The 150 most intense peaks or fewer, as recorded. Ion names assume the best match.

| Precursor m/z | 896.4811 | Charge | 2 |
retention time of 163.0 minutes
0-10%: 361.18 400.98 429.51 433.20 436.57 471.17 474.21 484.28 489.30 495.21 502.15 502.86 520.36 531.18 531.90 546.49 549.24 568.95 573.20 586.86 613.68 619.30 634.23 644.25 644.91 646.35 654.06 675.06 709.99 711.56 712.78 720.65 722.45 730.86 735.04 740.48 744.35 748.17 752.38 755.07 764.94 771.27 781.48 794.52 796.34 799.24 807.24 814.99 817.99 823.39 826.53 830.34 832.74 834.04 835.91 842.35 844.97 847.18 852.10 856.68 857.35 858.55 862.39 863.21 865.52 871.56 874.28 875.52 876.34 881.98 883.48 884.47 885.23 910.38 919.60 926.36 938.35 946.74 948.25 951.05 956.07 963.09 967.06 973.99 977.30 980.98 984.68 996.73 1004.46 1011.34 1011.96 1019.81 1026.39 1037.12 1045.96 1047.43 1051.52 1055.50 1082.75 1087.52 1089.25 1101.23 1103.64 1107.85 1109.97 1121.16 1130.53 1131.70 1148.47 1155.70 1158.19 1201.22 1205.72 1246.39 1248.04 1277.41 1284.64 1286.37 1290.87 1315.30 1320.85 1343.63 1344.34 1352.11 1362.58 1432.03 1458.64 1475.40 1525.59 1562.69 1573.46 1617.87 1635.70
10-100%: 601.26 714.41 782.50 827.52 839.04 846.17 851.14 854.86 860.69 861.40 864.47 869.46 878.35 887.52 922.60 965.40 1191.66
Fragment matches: 361.18 (y2 +WR); 644.25 (y5 +GPE); 965.40 (y8 +ASY); 1191.66 (y10 +IL); 601.26 (b4); 714.41 (b5 +I); 827.52 (b6 +L); 1205.72 (b10); 1617.87 (b13 +PEW); 484.28 (b3-H2O); 887.52 (prec-H2O²⁺)
Possible identities:
* (tmt)-SQGVILASYGPEWR	90%
Modifications: a TMT 6/10/11-plex tag on the N-terminus
Share of listed intensity explained: 13%
Bond coverage: 7 of 13
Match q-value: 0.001
Neutral mass: 1790.948 Da
Order not fixed by the main ion series: S1-V4, A7-Y9, P11-E12

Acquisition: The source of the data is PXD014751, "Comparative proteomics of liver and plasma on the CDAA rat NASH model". In terms of species, the sample is from Rattus norvegicus. Sample details: strain: Han Wistar (RjHan:WI); time: 12 weeks on diet; diet: CDAA and CSAA animals mixed in one TMT plex. Proteolytic enzyme: trypsin. The fragmentation method was CID, and the measurements were made on Orbitrap Fusion Lumos. Fragment tolerance: 0.5 m/z.